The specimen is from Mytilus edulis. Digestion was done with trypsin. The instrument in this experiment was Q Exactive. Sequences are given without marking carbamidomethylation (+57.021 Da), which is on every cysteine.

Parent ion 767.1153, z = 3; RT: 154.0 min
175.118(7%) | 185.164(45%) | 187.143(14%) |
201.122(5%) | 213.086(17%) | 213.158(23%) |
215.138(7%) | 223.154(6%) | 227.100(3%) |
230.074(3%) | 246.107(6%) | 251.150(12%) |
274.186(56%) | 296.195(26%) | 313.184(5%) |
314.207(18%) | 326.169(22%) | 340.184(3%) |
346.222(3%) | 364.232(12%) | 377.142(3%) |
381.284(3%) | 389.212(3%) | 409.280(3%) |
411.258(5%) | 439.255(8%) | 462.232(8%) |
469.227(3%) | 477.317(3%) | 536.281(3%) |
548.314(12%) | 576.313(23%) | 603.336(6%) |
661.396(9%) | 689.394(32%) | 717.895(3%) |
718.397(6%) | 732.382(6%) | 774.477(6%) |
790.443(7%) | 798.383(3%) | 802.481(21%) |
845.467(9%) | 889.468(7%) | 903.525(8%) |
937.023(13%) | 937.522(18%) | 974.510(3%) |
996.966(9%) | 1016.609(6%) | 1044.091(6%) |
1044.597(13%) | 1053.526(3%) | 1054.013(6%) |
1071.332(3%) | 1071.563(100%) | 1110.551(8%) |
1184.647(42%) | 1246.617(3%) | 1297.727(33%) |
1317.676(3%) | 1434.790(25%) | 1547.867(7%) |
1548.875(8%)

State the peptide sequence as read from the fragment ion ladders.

Charge 3+ and m/z 767.1153 put the neutral mass of the precursor at 2298.324 Da.

y series, C-terminal end first, starting from the mass of water plus a proton (19.018):
y1 175.118: +156.100 = R
y2 274.186: +99.068 = V
y3 389.212: +115.026 = D
y5 603.336: +214.124 = possibly L/I + T (order not shown)
y6 732.382: +129.046 = E
y7 845.467: +113.085 = L/I
y8 974.510: +129.043 = E
y9 1071.563: +97.053 = P
y10 1184.647: +113.084 = L/I
y11 1297.727: +113.080 = L/I
y12 1434.790: +137.063 = H
y13 1547.867: +113.077 = L/I
Mass difference, last y ion to MH+: 751.46 = residues left unassigned

Starting from a proton (1.007), the b series reads from the N-terminus:
b2 213.158: +212.151 = possibly L/I + V (order not shown)
b3 314.207: +101.049 = T

Between the cleavages of b 314.207 and y 1547.867, by the precursor mass: 438.26 = residues left unassigned

Sequence with mass gaps: (212.151 Da)T(438.26 Da)LHLLPELE(214.124 Da)DVR. Mass does not tell L from I, so L stands for either.

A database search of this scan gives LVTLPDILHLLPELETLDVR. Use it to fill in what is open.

LV weighs 212.152, for the gap of 212.151.
LPDI weighs 438.248, for the gap of 438.26.
TL weighs 214.132, for the gap of 214.124.
The whole peptide comes to 2298.320 Da, against 2298.324 measured.

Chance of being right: 99%
Fragment ions: 175.118 y1, 185.164 a2, 187.143 internal TL-CO, 201.122 internal VT, 213.086 internal PD, 213.158 b2, 215.138 internal TL, 223.154 internal LH-CO, 227.100 internal PE, 251.150 internal LH, 274.186 y2, 296.195 b3-H2O, 314.207 b3, 326.169 internal LPD, 340.184 internal LPE, 364.232 internal ILH, 389.212 y3, 409.280 b4-H2O, 411.258 internal VTLP, 439.255 internal LPDI, 469.227 internal PELE, 477.317 internal ILHL, 536.281 y9 2+, 576.313 internal PDILH, 603.336 y5, 689.394 internal PDILHL, 717.895 y12 2+, 732.382 y6, 845.467 y7, 937.023 y16 2+, 937.522 y16 2+ iso1, 974.510 y8, 1044.091 y18 2+, 1044.597 y18 2+ iso1, 1071.563 y9, 1184.647 y10, 1297.727 y11, 1434.790 y12, 1547.867 y13, 1548.875 y13 iso1